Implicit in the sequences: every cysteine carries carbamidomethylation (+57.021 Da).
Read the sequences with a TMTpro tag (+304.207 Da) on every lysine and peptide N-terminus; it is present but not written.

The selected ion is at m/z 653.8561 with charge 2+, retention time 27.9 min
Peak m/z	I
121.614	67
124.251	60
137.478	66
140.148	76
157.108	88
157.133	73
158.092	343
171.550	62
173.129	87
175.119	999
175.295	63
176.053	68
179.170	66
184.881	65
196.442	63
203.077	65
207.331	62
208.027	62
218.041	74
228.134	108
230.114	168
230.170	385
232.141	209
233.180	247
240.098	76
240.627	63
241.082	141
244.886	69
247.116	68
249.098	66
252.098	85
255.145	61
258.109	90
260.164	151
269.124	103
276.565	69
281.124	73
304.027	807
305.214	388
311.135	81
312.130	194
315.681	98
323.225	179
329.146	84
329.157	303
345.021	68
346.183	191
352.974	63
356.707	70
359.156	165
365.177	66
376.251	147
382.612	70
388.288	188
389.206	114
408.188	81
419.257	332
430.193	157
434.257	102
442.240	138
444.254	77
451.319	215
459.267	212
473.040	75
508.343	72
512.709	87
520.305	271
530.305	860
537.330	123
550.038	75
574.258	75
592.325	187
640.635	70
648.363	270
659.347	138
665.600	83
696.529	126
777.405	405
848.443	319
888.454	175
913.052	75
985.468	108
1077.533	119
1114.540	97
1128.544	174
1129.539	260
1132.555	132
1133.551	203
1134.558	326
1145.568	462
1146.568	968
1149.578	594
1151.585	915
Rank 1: NTQEAINGR (prob. 99%)
Modified residues: only the fixed ones | Formula: C47[13C]7H92N16[15N]2O19 | Bond coverage: 8 of 8 | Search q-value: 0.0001 | Neutral mass: 1305.698 Da
Matched peaks: y1-H2O 157.11; y1-NH3 158.09; y1 175.12; y2 232.14; tag ion 305.21; internal QEA-H2O 311.14; internal QEA 329.15; y3-NH3 329.16; y3 346.18; internal TQE 359.16; b1 419.26; internal TQEA 430.19; y4-NH3 442.24; y4 459.27; b2 520.31; y5 530.31; b3 648.36; y6 659.35; b4 777.41; b5 848.44; y8 888.45

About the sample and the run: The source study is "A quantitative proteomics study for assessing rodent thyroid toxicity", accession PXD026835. Sample source (organism): Rattus norvegicus. Experimental condition: strain: Wistar (RjHan:WI), male; material: liver; fraction: 2. Cleaved with trypsin. The instrument in this experiment was Q Exactive HF; ions were fragmented by HCD.